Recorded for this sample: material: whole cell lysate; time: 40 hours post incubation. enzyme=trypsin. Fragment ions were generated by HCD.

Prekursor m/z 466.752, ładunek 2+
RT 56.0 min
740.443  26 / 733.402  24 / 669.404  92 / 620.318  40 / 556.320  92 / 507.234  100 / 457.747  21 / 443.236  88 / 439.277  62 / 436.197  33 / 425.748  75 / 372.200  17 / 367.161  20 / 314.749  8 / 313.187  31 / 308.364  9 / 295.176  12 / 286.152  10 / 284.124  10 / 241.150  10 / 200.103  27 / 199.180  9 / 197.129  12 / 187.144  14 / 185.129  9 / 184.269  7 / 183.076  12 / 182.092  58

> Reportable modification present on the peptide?
Yes. Mods: oxidation on M7.

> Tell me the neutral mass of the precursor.
931.489 Da, from (m/z − 1.00728) × 2.

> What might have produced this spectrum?
QALLANM(+15.99)R (prob. 99%)

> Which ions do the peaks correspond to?
182.092 = b2-H2O, 183.076 = b2-NH3, 200.103 = b2, 295.176 = b3-H2O, 313.187 = b3, 372.200 = y3-CH4SO, 436.197 = y3, 443.236 = y4-CH4SO, 457.747 = parent-H2O^2, 507.234 = y4, 556.320 = y5-CH4SO, 620.318 = y5, 669.404 = y6-CH4SO, 733.402 = y6, 740.443 = y7-CH4SO

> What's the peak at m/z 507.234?
Ion y4 is the peak at m/z 507.234: the last 4 residues (ANMR), charge 1+.